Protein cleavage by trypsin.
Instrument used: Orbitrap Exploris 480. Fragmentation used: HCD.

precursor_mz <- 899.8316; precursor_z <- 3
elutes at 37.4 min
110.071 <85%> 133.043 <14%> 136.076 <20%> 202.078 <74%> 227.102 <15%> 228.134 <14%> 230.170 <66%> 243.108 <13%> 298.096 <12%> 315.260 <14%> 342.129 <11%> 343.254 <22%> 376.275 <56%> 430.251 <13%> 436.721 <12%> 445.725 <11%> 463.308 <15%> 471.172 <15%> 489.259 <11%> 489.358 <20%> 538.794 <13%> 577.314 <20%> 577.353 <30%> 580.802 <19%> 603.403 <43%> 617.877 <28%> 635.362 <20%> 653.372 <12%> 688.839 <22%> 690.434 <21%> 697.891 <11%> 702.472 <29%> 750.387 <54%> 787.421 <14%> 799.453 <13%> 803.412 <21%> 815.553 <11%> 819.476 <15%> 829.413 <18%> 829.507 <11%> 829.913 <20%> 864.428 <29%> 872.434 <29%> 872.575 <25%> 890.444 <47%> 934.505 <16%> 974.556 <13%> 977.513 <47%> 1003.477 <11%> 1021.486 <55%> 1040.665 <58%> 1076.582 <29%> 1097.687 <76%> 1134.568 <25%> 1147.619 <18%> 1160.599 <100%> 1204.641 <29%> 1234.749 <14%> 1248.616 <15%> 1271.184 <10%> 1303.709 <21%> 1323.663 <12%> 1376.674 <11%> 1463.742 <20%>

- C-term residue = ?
  That is lysine (K).

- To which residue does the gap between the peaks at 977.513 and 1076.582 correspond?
  The gap is 99.069, which matches valine (V), residue mass 99.068.

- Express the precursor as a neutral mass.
  Subtract 1.00728 from the m/z and multiply the result by 3: 2696.473 Da.

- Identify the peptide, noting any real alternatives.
  1. [TMT6plex]-IYEN[Deamidated]GGIVAGVC[Carbamidomethyl]HGPAGLVNIK[TMT6plex] (very high, 99%)

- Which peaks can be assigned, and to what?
  110.071 imm(H); 1097.687 y9; 230.170 cleaved tag; 1040.665 y8; 376.275 y1; 750.387 b4; 977.513 b7; 603.403 y3; 1204.641 b10; 702.472 y4; 1076.582 b8; 864.428 b6; 617.877 y10++; 872.575 y6; 343.254 b1; 1303.709 b11; 136.076 imm(Y); 1463.742 b12; 829.913 b14++ iso1; 489.358 y2; 635.362 b3; 829.413 b14++; 1147.619 b9; 133.043 imm(C(cam)); 228.134 NI internal; 315.260 a1; 1234.749 y10; 974.556 y18++; 298.096 C[Carbamidomethyl]H internal; 815.553 y5; 697.891 y11++

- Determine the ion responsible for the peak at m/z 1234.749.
  m/z 1234.749 is due to y10, that is, the last 10 residues (HGPAGLVNIK), charge 1+.

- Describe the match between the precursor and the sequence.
  Using the theoretical m/z of 899.8315, one obtains an error of +0.2 ppm.